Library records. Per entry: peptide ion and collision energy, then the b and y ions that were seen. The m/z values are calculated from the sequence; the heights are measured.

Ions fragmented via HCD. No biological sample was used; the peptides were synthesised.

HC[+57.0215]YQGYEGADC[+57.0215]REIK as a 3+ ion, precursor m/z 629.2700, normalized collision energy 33
(147.113 m/z, 81) y1
(260.197 m/z, 41) y2
(298.097 m/z, 78) b2
(323.624 m/z, 21) b5²⁺
(353.189 m/z, 42) y5²⁺
(410.703 m/z, 23) y6²⁺
(461.160 m/z, 20) b3
(474.732 m/z, 40) y8²⁺
(539.253 m/z, 21) y9²⁺
(589.219 m/z, 26) b4
(620.785 m/z, 37) y10²⁺
(646.240 m/z, 100) b5
(649.296 m/z, 27) y11²⁺
(713.325 m/z, 33) y12²⁺
(794.857 m/z, 52) y13²⁺
(809.304 m/z, 45) b6
(813.807 m/z, 38) b13²⁺
(874.872 m/z, 60) y14²⁺
(938.346 m/z, 18) b7
(948.457 m/z, 58) y8
(1297.584 m/z, 14) y11

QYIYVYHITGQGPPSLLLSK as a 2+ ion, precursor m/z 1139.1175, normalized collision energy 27
(147.113 m/z, 5) y1
(234.145 m/z, 26) y2
(292.129 m/z, 23) b2
(347.229 m/z, 27) y3
(405.213 m/z, 28) b3
(460.313 m/z, 28) y4
(568.277 m/z, 24) b4
(667.345 m/z, 23) b5
(724.417 m/z, 10) y14²⁺
(805.949 m/z, 18) y15²⁺
(854.535 m/z, 42) y8
(855.483 m/z, 16) y16²⁺
(909.465 m/z, 9) b16²⁺
(911.556 m/z, 58) y9
(937.015 m/z, 23) y17²⁺
(966.007 m/z, 8) b17²⁺
(967.467 m/z, 29) b7
(993.557 m/z, 21) y18²⁺
(1022.549 m/z, 17) b18²⁺
(1075.088 m/z, 6) y19²⁺
(1080.551 m/z, 33) b8
(1096.636 m/z, 41) y11
(1181.599 m/z, 18) b9
(1197.684 m/z, 100) y12
(1310.768 m/z, 38) y13
(1366.679 m/z, 24) b11
(1423.700 m/z, 26) b12
(1447.827 m/z, 56) y14
(1610.890 m/z, 74) y15
(1709.958 m/z, 17) y16
(1873.022 m/z, 6) y17

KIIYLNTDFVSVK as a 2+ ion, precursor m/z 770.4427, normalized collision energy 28
(147.113 m/z, 22) y1
(242.186 m/z, 32) b2
(246.181 m/z, 13) y2
(333.213 m/z, 35) y3
(355.270 m/z, 45) b3
(432.282 m/z, 9) y4
(481.271 m/z, 2) b8²⁺
(511.779 m/z, 1) y9²⁺
(518.334 m/z, 23) b4
(554.805 m/z, 3) b9²⁺
(579.350 m/z, 26) y5
(593.311 m/z, 3) y10²⁺
(604.340 m/z, 2) b10²⁺
(631.418 m/z, 27) b5
(647.856 m/z, 4) b11²⁺
(649.853 m/z, 5) y11²⁺
(694.377 m/z, 9) y6
(697.390 m/z, 1) b12²⁺
(706.395 m/z, 3) y12²⁺
(745.461 m/z, 4) b6
(795.425 m/z, 20) y7
(846.508 m/z, 2) b7
(909.468 m/z, 62) y8
(961.535 m/z, 15) b8
(1022.552 m/z, 60) y9
(1108.604 m/z, 9) b9
(1185.615 m/z, 90) y10
(1207.672 m/z, 12) b10
(1294.704 m/z, 9) b11
(1298.699 m/z, 100) y11
(1393.773 m/z, 7) b12
(1411.783 m/z, 23) y12

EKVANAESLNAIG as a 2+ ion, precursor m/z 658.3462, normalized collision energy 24
(189.123 m/z, 40) y2
(258.145 m/z, 4) b2
(260.160 m/z, 5) y3
(357.213 m/z, 4) b3
(374.203 m/z, 2) y4
(428.250 m/z, 6) b4
(471.748 m/z, 2) b9²⁺
(528.770 m/z, 32) b10²⁺
(542.293 m/z, 7) b5
(564.288 m/z, 100) b11²⁺
(574.320 m/z, 2) y6
(613.330 m/z, 5) b6
(620.830 m/z, 28) b12²⁺
(703.362 m/z, 2) y7
(742.373 m/z, 7) b7
(829.405 m/z, 3) b8
(888.442 m/z, 1) y9
(942.489 m/z, 10) b9
(1056.532 m/z, 11) b10
(1058.548 m/z, 1) y11
(1127.569 m/z, 72) b11

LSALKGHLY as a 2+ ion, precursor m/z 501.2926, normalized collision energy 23
(182.081 m/z, 47) y1
(201.123 m/z, 24) b2
(272.160 m/z, 9) b3
(295.165 m/z, 39) y2
(354.214 m/z, 11) b7²⁺
(401.235 m/z, 28) y7²⁺
(410.756 m/z, 100) b8²⁺
(444.751 m/z, 58) y8²⁺
(489.246 m/z, 18) y4
(617.341 m/z, 21) y5
(707.420 m/z, 61) b7
(730.425 m/z, 22) y6
(801.462 m/z, 44) y7
(888.494 m/z, 26) y8

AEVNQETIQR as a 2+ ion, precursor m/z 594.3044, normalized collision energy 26
(175.119 m/z, 21) y1
(201.087 m/z, 100) b2
(300.155 m/z, 30) b3
(303.178 m/z, 30) y2
(387.709 m/z, 6) y6²⁺
(414.198 m/z, 13) b4
(416.262 m/z, 20) y3
(444.730 m/z, 24) y7²⁺
(494.265 m/z, 65) y8²⁺
(517.309 m/z, 42) y4
(542.257 m/z, 12) b5
(558.786 m/z, 4) y9²⁺
(646.352 m/z, 60) y5
(671.299 m/z, 7) b6
(772.347 m/z, 3) b7
(774.410 m/z, 47) y6
(885.431 m/z, 2) b8
(888.453 m/z, 92) y7
(987.522 m/z, 40) y8
(1013.490 m/z, 2) b9
(1116.564 m/z, 1) y9

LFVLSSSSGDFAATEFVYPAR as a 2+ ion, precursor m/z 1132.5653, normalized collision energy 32
(175.119 m/z, 12) y1
(261.160 m/z, 100) b2
(343.209 m/z, 49) y3
(360.228 m/z, 49) b3
(473.312 m/z, 6) b4
(506.272 m/z, 38) y4
(605.341 m/z, 12) y5
(752.409 m/z, 22) y6
(881.452 m/z, 15) y7
(982.499 m/z, 24) y8
(1053.536 m/z, 36) y9
(1124.573 m/z, 27) y10
(1271.642 m/z, 38) y11
(1386.669 m/z, 15) y12
(1443.690 m/z, 33) y13
(1530.722 m/z, 41) y14
(1617.754 m/z, 32) y15
(1704.786 m/z, 39) y16
(1791.818 m/z, 47) y17
(1904.902 m/z, 15) y18

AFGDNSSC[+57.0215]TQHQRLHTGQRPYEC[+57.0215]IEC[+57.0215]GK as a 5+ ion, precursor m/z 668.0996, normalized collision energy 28
(147.113 m/z, 23) y1
(204.134 m/z, 16) y2
(219.113 m/z, 60) b2
(276.134 m/z, 8) b3
(364.165 m/z, 30) y3
(493.208 m/z, 8) y4
(656.295 m/z, 17) y10²⁺
(668.656 m/z, 100) y16³⁺
(711.342 m/z, 41) y17³⁺
(748.835 m/z, 21) y12²⁺
(757.029 m/z, 28) y18³⁺
(799.359 m/z, 33) y13²⁺
(799.715 m/z, 21) y19³⁺
(814.709 m/z, 6) b21³⁺
(833.397 m/z, 44) y20³⁺
(867.888 m/z, 17) y14²⁺
(886.741 m/z, 46) y21³⁺
(915.752 m/z, 70) y22³⁺
(924.430 m/z, 10) y15²⁺
(944.762 m/z, 47) y23³⁺
(982.777 m/z, 11) y24³⁺
(1155.481 m/z, 9) y9

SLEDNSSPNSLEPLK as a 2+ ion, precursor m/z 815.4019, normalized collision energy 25
(147.113 m/z, 19) y1
(201.123 m/z, 54) b2
(260.197 m/z, 5) y2
(330.166 m/z, 20) b3
(357.250 m/z, 100) y3
(445.193 m/z, 14) b4
(486.292 m/z, 29) y4
(559.236 m/z, 13) b5
(599.376 m/z, 6) y5
(646.268 m/z, 12) b6
(686.408 m/z, 6) y6
(733.300 m/z, 4) b7
(771.886 m/z, 3) y14²⁺
(897.504 m/z, 95) y8
(984.536 m/z, 47) y9
(1071.568 m/z, 33) y10
(1144.512 m/z, 4) b11
(1185.611 m/z, 15) y11
(1273.554 m/z, 9) b12
(1300.638 m/z, 26) y12
(1429.681 m/z, 14) y13

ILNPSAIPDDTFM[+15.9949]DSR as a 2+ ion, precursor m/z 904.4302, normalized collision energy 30
(175.119 m/z, 1) y1
(227.175 m/z, 16) b2
(262.151 m/z, 11) y2
(341.218 m/z, 27) b3
(377.178 m/z, 1) y3
(525.303 m/z, 1) b5
(550.222 m/z, 5) y9²⁺
(596.340 m/z, 16) b6
(606.764 m/z, 1) y10²⁺
(671.282 m/z, 1) y5
(709.424 m/z, 6) b7
(734.325 m/z, 13) y13²⁺
(772.329 m/z, 5) y6
(791.346 m/z, 1) y14²⁺
(887.356 m/z, 6) y7
(1002.383 m/z, 2) y8
(1099.436 m/z, 100) y9
(1212.520 m/z, 12) y10
(1283.557 m/z, 7) y11
(1370.589 m/z, 3) y12
(1467.642 m/z, 14) y13
(1581.685 m/z, 1) y14